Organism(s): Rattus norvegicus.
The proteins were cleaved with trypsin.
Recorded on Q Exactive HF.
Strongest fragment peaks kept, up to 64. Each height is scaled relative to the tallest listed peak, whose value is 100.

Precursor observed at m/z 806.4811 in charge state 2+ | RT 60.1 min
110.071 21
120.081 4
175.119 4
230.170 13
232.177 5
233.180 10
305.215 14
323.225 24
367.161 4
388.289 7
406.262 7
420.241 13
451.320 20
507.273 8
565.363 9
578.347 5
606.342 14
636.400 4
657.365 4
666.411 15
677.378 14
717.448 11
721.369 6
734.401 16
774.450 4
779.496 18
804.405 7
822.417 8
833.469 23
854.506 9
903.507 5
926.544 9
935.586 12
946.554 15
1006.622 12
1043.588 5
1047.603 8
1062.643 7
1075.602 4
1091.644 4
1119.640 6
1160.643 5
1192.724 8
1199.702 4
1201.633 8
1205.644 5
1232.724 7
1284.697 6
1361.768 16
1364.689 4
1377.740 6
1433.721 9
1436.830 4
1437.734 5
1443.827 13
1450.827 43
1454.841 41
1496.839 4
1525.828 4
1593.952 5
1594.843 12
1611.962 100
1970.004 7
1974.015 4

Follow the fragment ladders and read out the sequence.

Precursor (2+) at m/z 806.4811: neutral mass 1610.948 Da.

y series read C-terminus first; origin at water plus a proton (19.018):
y1 451.320: +432.302 = K(+304.21)
y2 565.363: +114.043 = N
y3 666.411: +101.048 = T
y4 779.496: +113.085 = L/I
y? 935.586: +156.090 = a gap that fits R, or G + V (order open)
y? 1006.622: +71.036 = A
y? 1192.724: +186.102 = a gap that fits S + V (order open)
Subtract the last y ion from the whole peptide (MH+): 419.23 = tentatively D, after taking off the terminal +304.21

b series, N-terminal residue first, counted from a proton (1.007):
b1 420.241: +419.234 = tentatively D, after taking off the terminal +304.21
b2 507.273: +87.032 = S
b3 606.342: +99.069 = V
b4 677.378: +71.036 = A
b5 734.401: +57.023 = G
b6 833.469: +99.068 = V
b7 946.554: +113.085 = L/I
b8 1047.603: +101.049 = T
Spacing between the final b ion and MH+ minus water: 546.34 = a gap that fits K(+304.21) + N (order open)

That gives [419.234 Da]SVAGVLTNK[TMTpro]; these steps do not settle the rest. Leu and Ile weigh the same, so both are written L.

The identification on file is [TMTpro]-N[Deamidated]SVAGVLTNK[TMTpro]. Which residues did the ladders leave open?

419.234 Da is [TMTpro]-N[Deamidated], whose residues add up to 419.234.
Total: 1610.949 Da calculated, 1610.948 Da from the precursor.

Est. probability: 99%
Peaks accounted for: y1 = 451.320; y2 = 565.363; y3 = 666.411; y4 = 779.496; y6 = 935.586; y7 = 1006.622; y9 = 1192.724; b1 = 420.241; b2 = 507.273; b3 = 606.342; b4 = 677.378; b5 = 734.401; b6 = 833.469; b7 = 946.554; b8 = 1047.603; a3 = 578.347; precursor = 1611.962; whole tag = 305.215